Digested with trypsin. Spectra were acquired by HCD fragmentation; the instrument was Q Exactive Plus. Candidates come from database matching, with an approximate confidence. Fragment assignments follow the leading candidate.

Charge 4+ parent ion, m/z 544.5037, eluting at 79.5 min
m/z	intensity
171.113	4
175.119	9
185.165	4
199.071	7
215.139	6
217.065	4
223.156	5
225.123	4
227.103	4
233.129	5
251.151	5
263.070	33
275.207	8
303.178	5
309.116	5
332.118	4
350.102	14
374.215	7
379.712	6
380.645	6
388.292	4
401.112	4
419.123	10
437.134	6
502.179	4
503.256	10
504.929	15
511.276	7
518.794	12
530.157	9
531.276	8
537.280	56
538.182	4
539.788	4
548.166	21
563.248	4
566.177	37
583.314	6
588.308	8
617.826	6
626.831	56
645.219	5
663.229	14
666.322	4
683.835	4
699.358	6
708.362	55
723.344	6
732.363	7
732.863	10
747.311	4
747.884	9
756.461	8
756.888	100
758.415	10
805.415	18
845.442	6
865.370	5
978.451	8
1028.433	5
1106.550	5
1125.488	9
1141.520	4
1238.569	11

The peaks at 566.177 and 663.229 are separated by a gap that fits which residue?
Observed difference: 97.052. Matching residue: proline (P). Residue mass: 97.053.

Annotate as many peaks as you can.
b2-CH4SO = 199.071, EP internal = 227.103, b2 = 263.070, y2 = 275.207, b3 = 350.102, y3 = 388.292, b4-H2O = 419.123, b4 = 437.134, b5-CH4SO = 502.179, y12(3+) = 504.929, y8(2+) = 518.794, y13(3+) = 537.280, a5 = 538.182, b5-H2O = 548.166, b5 = 566.177, y9(2+) = 583.314, y10-H2O(2+) = 617.826, y10(2+) = 626.831, b6-H2O = 645.219, b6 = 663.229, y11-H2O(2+) = 699.358, y11(2+) = 708.362, y12-H2O(2+) = 747.884, y12(2+) = 756.888, y13(2+) = 805.415

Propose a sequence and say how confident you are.
M(+15.99)DSSEPPYSEARYEEIKK, 0.99

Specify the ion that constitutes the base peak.
The peak at m/z 756.888 comes from y12(2+), that is, the last 12 residues (PYSEARYEEIKK), charge 2+.